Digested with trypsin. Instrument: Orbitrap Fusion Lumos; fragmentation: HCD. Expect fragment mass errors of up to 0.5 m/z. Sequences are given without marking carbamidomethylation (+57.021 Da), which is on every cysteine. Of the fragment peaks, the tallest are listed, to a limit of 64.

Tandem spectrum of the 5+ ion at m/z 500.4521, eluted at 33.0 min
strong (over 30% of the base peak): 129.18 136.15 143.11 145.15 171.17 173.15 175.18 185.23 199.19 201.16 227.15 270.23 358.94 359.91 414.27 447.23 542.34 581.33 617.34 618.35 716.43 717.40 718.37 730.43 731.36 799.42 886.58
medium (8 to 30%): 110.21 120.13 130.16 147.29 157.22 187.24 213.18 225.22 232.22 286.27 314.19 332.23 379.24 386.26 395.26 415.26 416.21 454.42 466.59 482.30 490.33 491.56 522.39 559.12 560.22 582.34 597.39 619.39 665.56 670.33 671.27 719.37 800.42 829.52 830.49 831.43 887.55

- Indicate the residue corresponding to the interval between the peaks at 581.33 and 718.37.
  The residue mass of histidine (H) is 137.06, which matches the gap of 137.04.

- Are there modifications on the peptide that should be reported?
  Negative.

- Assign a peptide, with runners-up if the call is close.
  KHFESTPDTPEIIATIHGEGYR
How sure: almost certain
Close rivals: -

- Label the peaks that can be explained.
  H immonium 110.21
F immonium 120.13
Y immonium 136.15
y1-H2O 157.22
y1 175.18
y3 395.26
b7++ 414.27
b9++ 522.39
b4 542.34
y10++ 559.12
y5 581.33
y5 M+1 582.34
y6 718.37
y6 M+1 719.37
b6 730.43
b6 M+1 731.36
y7 831.43

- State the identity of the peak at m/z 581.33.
  m/z 581.33 is labelled y5, which refers to the last 5 residues (GEGYR), charge 1+.

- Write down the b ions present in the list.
  b4, b6, b7 and b9.